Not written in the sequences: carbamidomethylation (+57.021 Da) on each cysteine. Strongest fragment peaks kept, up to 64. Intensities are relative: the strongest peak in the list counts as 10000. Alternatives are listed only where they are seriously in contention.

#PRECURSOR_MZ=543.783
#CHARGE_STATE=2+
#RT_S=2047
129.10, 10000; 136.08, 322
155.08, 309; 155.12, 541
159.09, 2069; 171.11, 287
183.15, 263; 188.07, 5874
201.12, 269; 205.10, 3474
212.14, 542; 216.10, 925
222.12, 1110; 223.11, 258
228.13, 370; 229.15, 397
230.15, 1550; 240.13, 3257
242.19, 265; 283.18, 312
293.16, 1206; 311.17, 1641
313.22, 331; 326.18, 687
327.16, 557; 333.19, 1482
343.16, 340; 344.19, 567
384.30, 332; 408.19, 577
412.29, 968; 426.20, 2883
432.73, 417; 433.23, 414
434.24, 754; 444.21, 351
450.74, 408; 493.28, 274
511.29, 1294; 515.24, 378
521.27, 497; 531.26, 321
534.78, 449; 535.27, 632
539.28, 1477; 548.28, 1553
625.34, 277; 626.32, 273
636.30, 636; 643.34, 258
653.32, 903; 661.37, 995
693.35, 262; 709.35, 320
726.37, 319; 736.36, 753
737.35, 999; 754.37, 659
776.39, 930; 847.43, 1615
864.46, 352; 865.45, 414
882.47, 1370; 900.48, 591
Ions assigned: 205.10 [y1 +W] | 333.19 [y2 +K] | 434.24 [y3 +T] | 548.28 [y4 +N] | 661.37 [y5 +I] | 776.39 [y6 +D] | 847.43 [y7 +A] | 240.13 [b2 +[Gln->pyro-Glu]-QK] | 311.17 [b3 +A] | 426.20 [b4 +D] | 539.28 [b5 +I] | 653.32 [b6 +N] | 327.16 [b6²⁺] | 754.37 [b7 +T] | 882.47 [b8 +K] | 531.26 [y4-NH3] | 222.12 [b2-H2O] | 223.11 [b2-NH3] | 293.16 [b3-H2O] | 408.19 [b4-H2O] | 521.27 [b5-H2O] | 636.30 [b6-NH3] | 736.36 [b7-H2O] | 737.35 [b7-NH3] | 864.46 [b8-H2O] | 432.73 [b8-H2O²⁺] | 433.23 [b8-NH3²⁺] | 212.14 [a2] | 283.18 [a3] | 511.29 [a5] | 726.37 [a7] | 534.78 [precursor-H2O²⁺] | 535.27 [precursor-NH3²⁺] | 216.10 [NT internal] | 228.13 [IN internal] | 230.15 [TK internal] | 326.18 [NTK-H2O internal] | 343.16 [DIN internal] | 344.19 [NTK internal] | 444.21 [DINT internal] | 159.09 [W immonium]
Call: [Gln->pyro-Glu]-QKADINTKW
Posterior probability: 0.99
PTMs: cyclisation to pyroglutamate on the N-terminus
Theoretical neutral mass: 1085.5506 Da
Share of listed intensity explained: 64%
Bonds covered: 7 of 8
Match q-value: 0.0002
Protein match: Large ribosomal subunit protein eL14 (RPL14, P50914)
Precursor neutral mass: 1085.551 Da
Order taken from the database: Q1-K2

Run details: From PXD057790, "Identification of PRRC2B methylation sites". Sample: Homo sapiens. Conditions of this sample: strain: HEK 293T; extract: chymotrypsin digest. The proteins had been digested by chymotrypsin. The mass spectrometer used was Q Exactive, with HCD as the fragmentation method.